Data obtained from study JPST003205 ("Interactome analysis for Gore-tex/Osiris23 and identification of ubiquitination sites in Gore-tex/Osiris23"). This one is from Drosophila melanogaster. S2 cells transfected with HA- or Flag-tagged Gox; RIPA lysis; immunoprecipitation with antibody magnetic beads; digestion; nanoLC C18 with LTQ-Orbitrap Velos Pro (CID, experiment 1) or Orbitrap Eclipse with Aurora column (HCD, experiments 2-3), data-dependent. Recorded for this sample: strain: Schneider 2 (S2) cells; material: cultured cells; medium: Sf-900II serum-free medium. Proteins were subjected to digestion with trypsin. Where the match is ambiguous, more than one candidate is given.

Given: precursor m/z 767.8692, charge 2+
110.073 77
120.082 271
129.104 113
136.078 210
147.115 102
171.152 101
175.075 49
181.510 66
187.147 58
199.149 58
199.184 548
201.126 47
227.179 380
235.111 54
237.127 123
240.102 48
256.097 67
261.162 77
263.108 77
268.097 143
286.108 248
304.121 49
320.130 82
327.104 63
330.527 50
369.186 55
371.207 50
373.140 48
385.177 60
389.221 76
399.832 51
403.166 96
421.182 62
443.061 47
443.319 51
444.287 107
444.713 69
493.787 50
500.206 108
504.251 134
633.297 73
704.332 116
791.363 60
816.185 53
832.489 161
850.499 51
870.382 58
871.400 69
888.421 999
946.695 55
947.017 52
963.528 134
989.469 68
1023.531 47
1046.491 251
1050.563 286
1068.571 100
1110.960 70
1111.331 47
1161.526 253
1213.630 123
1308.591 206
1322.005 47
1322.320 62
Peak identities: 147.115 y1 +K, 261.162 y2 +N, 389.221 y3 +Q, 504.251 y4 +D, 633.297 y5 +E, 704.332 y6 +A, 791.363 y7 +S, 888.421 y8 +P, 444.713 y8++, 989.469 y9 +T, 1046.491 y10 +G, 1161.526 y11 +D, 1308.591 y12 +F, 227.179 b2 +LL, 129.104 y1-H2O, 371.207 y3-H2O, 871.400 y8-NH3, 199.184 a2, 235.111 int(FD-CO), 263.108 int(FD), 320.130 int(FDG), 373.140 int(EDQ), 385.177 int(PSAE), 421.182 int(FDGT), 500.206 int(PSAED), 120.082 Imm-F
ID: LLFDGTPSAEDQNK
Chance of being right: 99%
Modifications: none | Monoisotopic mass: 1533.7311 Da | Intensity explained: 57% | Cleavages seen: 12 of 13 | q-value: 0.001 | Source protein: Endonuclease G inhibitor, isoform A (EndoGI, Q9V3V9) | Species: Drosophila melanogaster | Measured neutral mass: 1533.724 Da | Residues the ladder does not order: none